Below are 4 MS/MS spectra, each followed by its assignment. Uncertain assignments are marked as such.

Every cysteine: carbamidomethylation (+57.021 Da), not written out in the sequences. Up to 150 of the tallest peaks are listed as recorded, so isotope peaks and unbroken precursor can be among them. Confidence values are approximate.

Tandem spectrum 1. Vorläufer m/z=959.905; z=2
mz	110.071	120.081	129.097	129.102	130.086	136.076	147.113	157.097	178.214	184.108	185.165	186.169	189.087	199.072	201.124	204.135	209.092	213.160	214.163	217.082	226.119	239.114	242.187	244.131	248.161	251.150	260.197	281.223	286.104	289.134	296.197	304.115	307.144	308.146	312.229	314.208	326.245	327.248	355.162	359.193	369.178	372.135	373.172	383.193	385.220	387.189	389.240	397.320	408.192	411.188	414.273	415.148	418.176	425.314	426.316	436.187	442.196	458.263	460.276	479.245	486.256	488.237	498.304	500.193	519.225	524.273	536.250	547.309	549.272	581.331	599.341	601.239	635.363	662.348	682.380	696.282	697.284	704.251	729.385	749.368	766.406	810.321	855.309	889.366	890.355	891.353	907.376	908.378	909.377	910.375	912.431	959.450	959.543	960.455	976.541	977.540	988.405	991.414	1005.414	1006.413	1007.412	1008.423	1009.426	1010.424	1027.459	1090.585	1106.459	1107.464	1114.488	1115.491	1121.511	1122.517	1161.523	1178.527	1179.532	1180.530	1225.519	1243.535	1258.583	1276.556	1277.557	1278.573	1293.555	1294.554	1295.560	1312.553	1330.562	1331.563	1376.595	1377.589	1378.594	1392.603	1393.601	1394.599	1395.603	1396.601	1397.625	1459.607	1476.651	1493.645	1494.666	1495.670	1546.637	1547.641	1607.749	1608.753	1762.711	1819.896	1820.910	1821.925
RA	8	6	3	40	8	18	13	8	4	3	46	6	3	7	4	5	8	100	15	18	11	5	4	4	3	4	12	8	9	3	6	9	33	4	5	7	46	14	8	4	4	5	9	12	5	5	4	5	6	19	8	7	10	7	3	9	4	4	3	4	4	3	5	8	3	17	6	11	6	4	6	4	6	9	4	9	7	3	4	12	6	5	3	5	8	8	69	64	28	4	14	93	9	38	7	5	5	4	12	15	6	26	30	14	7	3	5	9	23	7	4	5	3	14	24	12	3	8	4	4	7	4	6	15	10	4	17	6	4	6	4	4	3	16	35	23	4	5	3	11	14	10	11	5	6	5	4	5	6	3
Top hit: [+42.0106]-ISESESESDYSDSAEIK picked at isotope +1 99%
Intensity explained: 15%
Peaks accounted for: 147.11: y1, 260.20: y2, 389.24: y3, 460.28: y4, 547.31: y5, 749.37: y7, 912.43: y8, 1027.46: y9, 1114.49: y10, 1243.54: y11, 1330.56: y12, 1459.61: y13, 1546.64: y14, 1762.71: y16, 891.35: b8, 129.10: y1-18, 130.09: y1-17, 242.19: y2-18, 1225.52: y11-18, 1312.55: y12-18, 136.08: Y immonium, 1115.49: y10+i, 1331.56: y12+i, 1547.64: y14+i

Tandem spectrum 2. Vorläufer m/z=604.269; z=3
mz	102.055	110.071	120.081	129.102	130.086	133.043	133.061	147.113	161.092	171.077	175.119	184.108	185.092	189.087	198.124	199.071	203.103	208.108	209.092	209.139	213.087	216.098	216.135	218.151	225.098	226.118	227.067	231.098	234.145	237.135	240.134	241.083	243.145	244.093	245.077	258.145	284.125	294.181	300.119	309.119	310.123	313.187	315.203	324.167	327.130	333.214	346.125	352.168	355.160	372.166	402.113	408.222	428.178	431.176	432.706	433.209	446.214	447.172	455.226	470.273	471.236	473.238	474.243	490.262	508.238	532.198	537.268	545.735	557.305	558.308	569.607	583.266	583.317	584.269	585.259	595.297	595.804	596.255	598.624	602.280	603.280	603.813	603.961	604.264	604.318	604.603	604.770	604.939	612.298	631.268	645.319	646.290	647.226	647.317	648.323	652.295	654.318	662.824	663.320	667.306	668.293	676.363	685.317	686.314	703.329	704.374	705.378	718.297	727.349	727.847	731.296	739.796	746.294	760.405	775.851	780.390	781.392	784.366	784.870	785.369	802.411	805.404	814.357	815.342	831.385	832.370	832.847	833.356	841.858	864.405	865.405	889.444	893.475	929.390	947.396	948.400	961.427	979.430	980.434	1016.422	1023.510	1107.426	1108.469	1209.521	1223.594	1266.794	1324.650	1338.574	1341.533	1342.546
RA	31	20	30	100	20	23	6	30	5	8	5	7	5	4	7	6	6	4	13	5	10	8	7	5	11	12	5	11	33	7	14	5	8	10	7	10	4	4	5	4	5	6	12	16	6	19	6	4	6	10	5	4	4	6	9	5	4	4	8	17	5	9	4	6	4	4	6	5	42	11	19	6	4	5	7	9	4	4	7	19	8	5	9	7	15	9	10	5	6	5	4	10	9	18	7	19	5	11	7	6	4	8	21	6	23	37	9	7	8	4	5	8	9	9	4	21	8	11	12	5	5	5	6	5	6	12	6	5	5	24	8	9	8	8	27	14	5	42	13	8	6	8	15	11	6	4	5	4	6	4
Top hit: KENTETEDCFSHVSK 99%
Intensity explained: 63%
Peaks accounted for: 147.11: y1, 234.15: y2, 333.21: y3, 470.27: y4, 557.31: y5, 704.37: y6, 864.41: y7, 432.71: y7^2, 979.43: y8, 1108.47: y9, 1209.52: y10, 1338.57: y11, 841.86: y14^2, 258.15: b2, 473.24: b4, 602.28: b5, 703.33: b6, 352.17: b6^2, 832.37: b7, 947.40: b8, 1107.43: b9, 1341.53: b11, 739.80: b12^2, 832.85: b14^2, 129.10: y1-18, 130.09: y1-17, 216.14: y2-18, 315.20: y3-18, 961.43: y8-18, 545.74: y9-18^2, 596.26: y10-18^2, 240.13: b2-18, 355.16: b3-17, 455.23: b4-18, 685.32: b6-18, 814.36: b7-18, 815.34: b7-17, 929.39: b8-18, 604.26: prec^3, 203.10: int(TE-28), 209.14: int(HV-28), 213.09: int(TE-18), 216.10: int(NT), 225.10: int(SH), 227.07: int(ED-18), 231.10: int(TE), 237.14: int(HV), 244.09: int(EN), 245.08: int(ED), 324.17: int(SHV), 346.13: int(TED), 372.17: int(FSH), 471.24: int(FSHV), 532.20: int(CFSH), 102.06: E immonium, 110.07: H immonium, 120.08: F immonium, 133.04: C(cam) immonium, 433.21: y7^2+i, 474.24: b4+i, 558.31: y5+i, 603.28: b5+i, 604.60: prec^3+i, 604.94: prec^3+2i, 686.31: b6-18+i, 705.38: y6+i, 833.36: b14^2+i, 865.41: y7+i, 948.40: b8+i, 980.43: y8+i, 1342.55: b11+i

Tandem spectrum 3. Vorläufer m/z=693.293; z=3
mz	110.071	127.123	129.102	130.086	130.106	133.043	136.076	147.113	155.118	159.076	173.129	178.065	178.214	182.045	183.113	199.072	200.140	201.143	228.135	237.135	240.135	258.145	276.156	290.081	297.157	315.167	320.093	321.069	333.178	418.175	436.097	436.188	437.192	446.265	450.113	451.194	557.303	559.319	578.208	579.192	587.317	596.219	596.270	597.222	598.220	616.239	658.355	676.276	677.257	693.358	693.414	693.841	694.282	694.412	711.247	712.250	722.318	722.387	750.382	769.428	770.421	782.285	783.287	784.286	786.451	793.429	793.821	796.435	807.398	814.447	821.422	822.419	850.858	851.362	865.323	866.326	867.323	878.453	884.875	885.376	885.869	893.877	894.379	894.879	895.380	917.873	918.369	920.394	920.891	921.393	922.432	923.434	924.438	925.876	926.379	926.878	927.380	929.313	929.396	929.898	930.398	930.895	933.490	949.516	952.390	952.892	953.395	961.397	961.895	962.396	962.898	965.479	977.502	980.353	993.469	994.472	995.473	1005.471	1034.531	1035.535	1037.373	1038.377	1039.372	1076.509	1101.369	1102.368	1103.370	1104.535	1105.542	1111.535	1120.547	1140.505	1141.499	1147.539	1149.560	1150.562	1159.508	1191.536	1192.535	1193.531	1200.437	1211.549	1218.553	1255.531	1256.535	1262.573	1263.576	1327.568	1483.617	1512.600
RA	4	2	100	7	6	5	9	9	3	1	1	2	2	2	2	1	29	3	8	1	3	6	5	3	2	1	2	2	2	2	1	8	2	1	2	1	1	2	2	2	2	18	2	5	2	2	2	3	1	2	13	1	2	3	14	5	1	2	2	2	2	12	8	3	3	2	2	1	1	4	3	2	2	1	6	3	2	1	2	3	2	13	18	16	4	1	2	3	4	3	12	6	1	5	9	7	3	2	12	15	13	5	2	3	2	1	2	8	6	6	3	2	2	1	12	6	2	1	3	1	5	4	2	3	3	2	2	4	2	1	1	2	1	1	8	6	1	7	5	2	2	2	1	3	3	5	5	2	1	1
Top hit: none found

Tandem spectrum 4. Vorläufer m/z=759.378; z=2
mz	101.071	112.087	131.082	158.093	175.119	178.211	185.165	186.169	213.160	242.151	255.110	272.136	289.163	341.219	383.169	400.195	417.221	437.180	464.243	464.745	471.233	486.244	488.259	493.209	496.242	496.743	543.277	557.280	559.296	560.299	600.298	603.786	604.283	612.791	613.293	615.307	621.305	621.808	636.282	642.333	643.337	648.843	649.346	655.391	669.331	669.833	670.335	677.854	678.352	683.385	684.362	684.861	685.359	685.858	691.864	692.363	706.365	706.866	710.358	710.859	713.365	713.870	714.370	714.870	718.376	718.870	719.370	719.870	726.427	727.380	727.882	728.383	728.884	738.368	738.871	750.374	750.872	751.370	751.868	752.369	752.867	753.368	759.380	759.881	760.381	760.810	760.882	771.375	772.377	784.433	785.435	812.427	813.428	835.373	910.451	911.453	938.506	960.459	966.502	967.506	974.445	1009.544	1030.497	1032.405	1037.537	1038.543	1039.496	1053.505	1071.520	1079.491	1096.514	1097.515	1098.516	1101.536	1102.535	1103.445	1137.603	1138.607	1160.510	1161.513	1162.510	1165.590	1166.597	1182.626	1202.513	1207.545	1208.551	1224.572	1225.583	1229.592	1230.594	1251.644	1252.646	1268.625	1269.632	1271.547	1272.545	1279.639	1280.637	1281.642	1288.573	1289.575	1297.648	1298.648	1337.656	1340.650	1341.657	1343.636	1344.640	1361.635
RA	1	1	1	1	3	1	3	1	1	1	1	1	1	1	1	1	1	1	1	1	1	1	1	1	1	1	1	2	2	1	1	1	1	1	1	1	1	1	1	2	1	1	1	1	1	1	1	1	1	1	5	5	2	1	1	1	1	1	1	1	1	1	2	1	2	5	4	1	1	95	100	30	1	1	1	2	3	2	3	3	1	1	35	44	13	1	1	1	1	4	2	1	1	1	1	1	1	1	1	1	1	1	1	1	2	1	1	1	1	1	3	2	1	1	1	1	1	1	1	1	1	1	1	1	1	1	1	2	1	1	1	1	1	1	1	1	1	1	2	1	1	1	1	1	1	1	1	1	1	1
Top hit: no peptide assigned

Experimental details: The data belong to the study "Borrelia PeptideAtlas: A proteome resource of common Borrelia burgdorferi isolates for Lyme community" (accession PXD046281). The material is from Borreliella burgdorferi. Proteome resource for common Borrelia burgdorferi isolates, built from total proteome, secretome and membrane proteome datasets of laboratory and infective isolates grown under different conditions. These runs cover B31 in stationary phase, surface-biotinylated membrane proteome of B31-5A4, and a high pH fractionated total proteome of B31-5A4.